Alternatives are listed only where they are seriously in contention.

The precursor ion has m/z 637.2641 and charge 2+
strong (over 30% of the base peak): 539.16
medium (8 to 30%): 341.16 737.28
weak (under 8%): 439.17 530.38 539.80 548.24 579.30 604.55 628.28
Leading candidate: none found

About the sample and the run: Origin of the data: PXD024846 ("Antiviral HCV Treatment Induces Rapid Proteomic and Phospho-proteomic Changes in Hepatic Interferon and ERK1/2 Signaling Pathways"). Sample: Homo sapiens. Experimental condition: material: liver biopsy; clinical group: chronic hepatitis C virus infection; treatment: before and after direct-acting antiviral therapy mixed in TMT plex. The mass spectrometer was Orbitrap Fusion. Fragment tolerance: 0.5 m/z.